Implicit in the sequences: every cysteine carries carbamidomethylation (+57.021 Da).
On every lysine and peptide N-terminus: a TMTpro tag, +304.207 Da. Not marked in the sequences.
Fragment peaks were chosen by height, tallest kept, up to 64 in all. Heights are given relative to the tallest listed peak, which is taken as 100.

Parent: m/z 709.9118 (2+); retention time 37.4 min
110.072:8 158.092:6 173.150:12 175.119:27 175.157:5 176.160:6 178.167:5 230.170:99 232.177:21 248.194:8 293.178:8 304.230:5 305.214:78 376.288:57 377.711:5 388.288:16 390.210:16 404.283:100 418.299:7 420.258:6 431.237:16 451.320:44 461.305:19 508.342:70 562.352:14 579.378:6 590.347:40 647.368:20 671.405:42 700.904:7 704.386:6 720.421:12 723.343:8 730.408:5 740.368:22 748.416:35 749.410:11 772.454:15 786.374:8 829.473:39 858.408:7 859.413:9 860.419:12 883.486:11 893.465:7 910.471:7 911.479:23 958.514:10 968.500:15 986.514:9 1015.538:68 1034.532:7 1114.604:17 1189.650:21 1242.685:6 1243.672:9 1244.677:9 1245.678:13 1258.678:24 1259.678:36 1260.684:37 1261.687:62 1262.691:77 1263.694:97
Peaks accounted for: 451.320 (y1 +K); 508.342 (y2 +G); 671.405 (y3 +Y); 772.454 (y4 +T); 829.473 (y5 +G); 958.514 (y6 +E); 1015.538 (y7 +G); 404.283 (b1 +V); 461.305 (b2 +G); 590.347 (b3 +E); 647.368 (b4 +G); 748.416 (b5 +T); 911.479 (b6 +Y); 968.500 (b7 +G); 730.408 (b5-H2O); 893.465 (b6-H2O); 376.288 (a1); 562.352 (a3); 720.421 (a5); 883.486 (a6); 700.904 (precursor-H2O^2); 305.214 (tag ion)
Peptide matches:
  VGEGTYGK | 99%
Chemical formula: C51[13C]14H105N11[15N]4O19
Precursor error: +2.0 ppm
Bond coverage: 7 of 7
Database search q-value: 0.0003
Measured neutral mass: 1417.809 Da

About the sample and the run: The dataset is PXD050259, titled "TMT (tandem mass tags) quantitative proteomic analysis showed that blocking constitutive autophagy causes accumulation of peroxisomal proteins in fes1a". In terms of species, the sample is from Arabidopsis thaliana. The study asks how autophagy contributes to acquired thermotolerance in Arabidopsis lacking the HSP70 co-chaperone FES1a. atg7 and atg7 fes1a seedlings were heat-acclimated, exposed to lethal heat stress and allowed to recover for 24 h, with unstressed seedlings as controls, in three biological replicates. Proteomes were compared by TMT quantitative proteomics. Sample conditions: material: seedlings; medium: MS solid medium. Proteolysis: trypsin. Note that the data were acquired on Q Exactive HF with HCD fragmentation.